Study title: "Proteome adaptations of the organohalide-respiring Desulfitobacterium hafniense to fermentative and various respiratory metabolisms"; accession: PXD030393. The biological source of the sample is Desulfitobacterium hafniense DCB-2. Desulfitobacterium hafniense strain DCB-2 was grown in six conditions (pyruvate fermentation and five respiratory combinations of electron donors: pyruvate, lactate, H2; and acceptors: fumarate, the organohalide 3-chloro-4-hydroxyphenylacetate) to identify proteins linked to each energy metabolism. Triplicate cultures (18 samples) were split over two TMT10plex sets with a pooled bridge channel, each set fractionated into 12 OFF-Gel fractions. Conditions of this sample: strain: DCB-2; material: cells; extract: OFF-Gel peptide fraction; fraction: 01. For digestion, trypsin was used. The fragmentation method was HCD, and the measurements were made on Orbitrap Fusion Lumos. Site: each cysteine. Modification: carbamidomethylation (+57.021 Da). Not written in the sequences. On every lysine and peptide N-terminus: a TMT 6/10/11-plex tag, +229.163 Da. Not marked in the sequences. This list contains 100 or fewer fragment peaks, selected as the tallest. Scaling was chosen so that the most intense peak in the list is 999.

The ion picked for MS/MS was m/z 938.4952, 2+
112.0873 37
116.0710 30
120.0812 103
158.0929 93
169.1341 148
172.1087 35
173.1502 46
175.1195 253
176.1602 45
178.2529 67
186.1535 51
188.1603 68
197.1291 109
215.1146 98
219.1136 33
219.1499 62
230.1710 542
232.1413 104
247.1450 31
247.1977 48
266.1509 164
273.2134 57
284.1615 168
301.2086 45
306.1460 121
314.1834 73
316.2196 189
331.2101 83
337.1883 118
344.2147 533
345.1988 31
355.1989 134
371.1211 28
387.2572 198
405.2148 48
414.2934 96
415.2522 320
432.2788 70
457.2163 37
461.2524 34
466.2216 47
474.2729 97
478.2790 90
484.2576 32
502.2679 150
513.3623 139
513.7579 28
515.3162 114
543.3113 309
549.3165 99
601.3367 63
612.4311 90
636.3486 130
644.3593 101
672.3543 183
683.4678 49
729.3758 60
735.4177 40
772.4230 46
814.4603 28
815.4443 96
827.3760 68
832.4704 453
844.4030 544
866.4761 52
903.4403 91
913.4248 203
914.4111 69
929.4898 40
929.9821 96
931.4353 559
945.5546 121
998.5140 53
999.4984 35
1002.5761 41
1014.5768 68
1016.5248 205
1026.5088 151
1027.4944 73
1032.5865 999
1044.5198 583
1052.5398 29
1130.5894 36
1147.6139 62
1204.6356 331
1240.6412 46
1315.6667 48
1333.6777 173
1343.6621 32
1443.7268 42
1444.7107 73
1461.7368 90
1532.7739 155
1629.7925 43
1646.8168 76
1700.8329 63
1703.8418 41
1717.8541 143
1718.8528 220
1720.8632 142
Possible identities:
* NAQEGDSLPVSAFVGR	secure, 99%
Modifications: only the fixed ones
Molecular formula: C78[13C]4H131N22[15N]O27
Calculated monoisotopic mass: 1874.9689 Da
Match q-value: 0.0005
Protein match: Pyruvate:ferredoxin oxidoreductase (Dhaf_0054, B8FY18)
Position in protein: 647-662
Organism: Desulfitobacterium hafniense
Measured neutral mass: 1874.976 Da
Termini: one end was not made by the enzyme
Residues the ladder does not order: none
Identified fragments: y(10) 1032.59; b(8) 1044.52; b(7) 931.44; b(6) 844.40; cleaved tag 230.17; b(1) 344.21; y(8) 832.47; y(12) 1204.64; b(2) 415.25; b(3) 543.31; y(1) 175.12; a(8) 1016.52; b(7)-H2O 913.42; a(2) 387.26; a(1) 316.22; b(4) 672.35; y(13) 1333.68; int(PVS) 284.16; int(PVS-H2O) 266.15; y(15) 1532.77; b(8)-H2O 1026.51; int(PVSAF) 502.27; int(PV-CO) 169.13; int(PVSA) 355.20; y(6) 636.35; int(SAF) 306.15; y(9) 945.55; a(3) 515.32; int(PV) 197.13; y(2) 232.14; imm. F 120.08; a(4) 644.36; y(5) 549.32; y(2)-NH3 215.11; y(8)-NH3 815.44; precursor-NH3++ 929.98; y(1)-NH3 158.09; a(7) 903.44; y(14) 1461.74; y(4) 478.28; y(3) 331.21; y(14)-NH3 1444.71; b(8)-NH3 1027.49; y(3)-NH3 314.18; b(7)-NH3 914.41; b(6)-NH3 827.38; y(10)-H2O 1014.58; int(PVSAFV) 601.34; y(11) 1147.61; int(FV-CO) 219.15; b(5) 729.38; y(13)-H2O 1315.67; int(VSAF) 405.21; b(10) 1240.64; y(14)-H2O 1443.73; precursor-H2O++ 929.49; y(7) 735.42; imm. R-NH3 112.09; y(11)-NH3 1130.59; y(4)-NH3 461.25; int(AF) 219.11; int(FV) 247.15; y(8)-H2O 814.46